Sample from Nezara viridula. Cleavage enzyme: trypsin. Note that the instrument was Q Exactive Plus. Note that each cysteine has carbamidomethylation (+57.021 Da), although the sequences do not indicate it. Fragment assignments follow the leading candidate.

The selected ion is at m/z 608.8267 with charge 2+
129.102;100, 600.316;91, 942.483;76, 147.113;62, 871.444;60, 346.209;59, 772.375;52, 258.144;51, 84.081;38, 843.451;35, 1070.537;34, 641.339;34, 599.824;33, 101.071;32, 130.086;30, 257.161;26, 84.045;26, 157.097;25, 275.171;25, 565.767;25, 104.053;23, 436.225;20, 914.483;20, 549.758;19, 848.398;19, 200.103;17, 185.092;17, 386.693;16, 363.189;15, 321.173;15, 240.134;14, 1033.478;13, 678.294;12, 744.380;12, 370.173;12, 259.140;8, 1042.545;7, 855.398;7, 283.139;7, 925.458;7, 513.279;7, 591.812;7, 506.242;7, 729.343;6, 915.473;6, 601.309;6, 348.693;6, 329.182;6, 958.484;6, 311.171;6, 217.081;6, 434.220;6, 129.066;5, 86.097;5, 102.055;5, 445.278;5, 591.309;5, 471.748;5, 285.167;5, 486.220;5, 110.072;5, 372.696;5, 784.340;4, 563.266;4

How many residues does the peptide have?
10 residues.

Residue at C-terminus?
The residue is lysine (K).

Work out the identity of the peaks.
- y1 +K, 147.113
- y2 +Q, 275.171
- y3 +A, 346.209
- y4 +V, 445.278
- b2 +QR, 285.167
- b4 +VE, 513.279
- b5 +Q, 641.339
- b5++, 321.173
- b6 +M, 772.375
- b6++, 386.693
- b7 +V, 871.444
- b7++, 436.225
- b8 +A, 942.483
- b8++, 471.748
- b9 +Q, 1070.537
- y1-H2O, 129.102
- y1-NH3, 130.086
- y2-H2O, 257.161
- y2-NH3, 258.144
- y3-NH3, 329.182
- y8-H2O, 914.483
- y8-NH3, 915.473
- b8-NH3, 925.458
- a1, 101.071
- a6, 744.380
- a7, 843.451
- a9, 1042.545
- parent-H2O++, 599.824
- parent-NH3++, 600.316
- AQ internal, 200.103
- Imm-E-H2O, 84.045
- Imm-K-NH3, 84.081
- Imm-E, 102.055
- Imm-M, 104.053

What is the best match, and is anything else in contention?
- QRVEQMVAQK, 99%

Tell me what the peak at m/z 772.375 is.
The ion observed at m/z 772.375 is b6. It represents the first 6 residues (QRVEQM), charge 1+.

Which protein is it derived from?
ATP synthase subunit b (NEZAVI_LOCUS11352, A0A9P0HHE3), residues 202 to 211.

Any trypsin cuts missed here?
Cleavage did not occur after R2; the total is 1.